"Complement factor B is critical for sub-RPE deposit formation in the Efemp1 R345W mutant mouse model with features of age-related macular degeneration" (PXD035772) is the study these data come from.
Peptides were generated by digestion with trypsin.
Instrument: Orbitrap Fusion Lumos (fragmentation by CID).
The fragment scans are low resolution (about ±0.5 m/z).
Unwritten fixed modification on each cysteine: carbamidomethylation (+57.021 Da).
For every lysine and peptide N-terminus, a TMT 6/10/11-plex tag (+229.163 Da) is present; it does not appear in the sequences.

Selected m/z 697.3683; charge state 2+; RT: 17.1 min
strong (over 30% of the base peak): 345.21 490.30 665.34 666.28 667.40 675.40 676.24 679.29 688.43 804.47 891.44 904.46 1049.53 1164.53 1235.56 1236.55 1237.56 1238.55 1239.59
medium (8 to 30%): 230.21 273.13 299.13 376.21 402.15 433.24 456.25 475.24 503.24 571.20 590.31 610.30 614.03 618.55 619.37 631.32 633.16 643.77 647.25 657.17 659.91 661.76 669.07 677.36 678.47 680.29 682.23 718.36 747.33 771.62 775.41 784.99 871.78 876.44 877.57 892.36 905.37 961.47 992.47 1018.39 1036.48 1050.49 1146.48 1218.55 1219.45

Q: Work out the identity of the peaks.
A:
| m/z | ion |
|---|---|
| 376.21 | y1 +K |
| 433.24 | y2 +G |
| 490.30 | y3 +G |
| 619.37 | y4 +E |
| 676.24 | y5 +G |
| 747.33 | y6 +A |
| 804.47 | y7 +G |
| 891.44 | y8 +S |
| 992.47 | y9 +T |
| 1049.53 | y10 +G |
| 345.21 | b1 +D |
| 402.15 | b2 +G |
| 503.24 | b3 +T |
| 590.31 | b4 +S |
| 647.25 | b5 +G |
| 718.36 | b6 +A |
| 775.41 | b7 +G |
| 904.46 | b8 +E |
| 961.47 | b9 +G |
| 1018.39 | b10 +G |
| 475.24 | a3 |
| 876.44 | a8 |
| 688.43 | precursor-H2O++ |
| 677.36 | y5 isotope |
| 892.36 | y8 isotope |
| 905.37 | b8 isotope |
| 1050.49 | y10 isotope |

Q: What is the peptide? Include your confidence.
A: DGTSGAGEGGK
Chance of being right: 0.99

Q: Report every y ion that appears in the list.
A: y1, y2, y3, y4, y5, y6, y7, y8, y9 and y10.

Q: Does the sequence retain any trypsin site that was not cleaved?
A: No, none.